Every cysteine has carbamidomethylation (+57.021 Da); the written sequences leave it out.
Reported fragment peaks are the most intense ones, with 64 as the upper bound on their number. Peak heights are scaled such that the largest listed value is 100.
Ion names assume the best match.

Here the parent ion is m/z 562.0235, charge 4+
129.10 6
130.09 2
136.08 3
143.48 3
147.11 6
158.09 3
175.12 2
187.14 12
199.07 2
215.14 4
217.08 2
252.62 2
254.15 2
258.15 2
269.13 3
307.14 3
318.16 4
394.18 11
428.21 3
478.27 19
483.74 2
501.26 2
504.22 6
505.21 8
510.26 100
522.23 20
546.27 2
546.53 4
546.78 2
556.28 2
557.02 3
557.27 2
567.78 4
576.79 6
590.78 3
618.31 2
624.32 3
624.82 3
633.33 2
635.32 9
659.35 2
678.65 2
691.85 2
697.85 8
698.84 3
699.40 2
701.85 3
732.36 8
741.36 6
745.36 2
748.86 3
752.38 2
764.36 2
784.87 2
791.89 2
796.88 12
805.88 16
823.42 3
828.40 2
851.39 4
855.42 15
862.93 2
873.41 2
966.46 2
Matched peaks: y1-18 (129.10), y1-17 (130.09), y1 (147.11), a2 (187.14), int ES-18 (199.07), b2 (215.14), int ES (217.08), y4-18^2 (252.62), y2 (307.14), y5^2 (318.16), y3 (394.18), b9^2 (483.74), y4-18 (504.22), y4-17 (505.21), y4 (522.23), b11-18^2 (567.78), b11^2 (576.79), y10^2 (590.78), b12-18^2 (624.32), b12-18^2 13C (624.82), b12^2 (633.33), y5 (635.32), b13^2 (697.85), b14-18^2 (732.36), b14^2 (741.36), y6 (764.36), b15-18^2 (796.88), b15^2 (805.88), y7 (851.39), b9 (966.46)
Call: TIANDKGEHVSIESEIQSCK
Est. probability: 0.99
Competing matches: none found
Molecular formula: C92H153N27O36S
Monoisotopic mass: 2244.0692 Da
Error: -1.9 ppm
Explained intensity: 46%

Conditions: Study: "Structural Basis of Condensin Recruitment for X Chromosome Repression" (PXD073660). The sample was sourced from Caenorhabditis elegans. Experimental condition: treatment: BS3 cross-linking; dose: 0.5 mM BS3; extract: in-gel trypsin digest of cross-linked bands. The proteins had been digested by trypsin. Run on Orbitrap Ascend.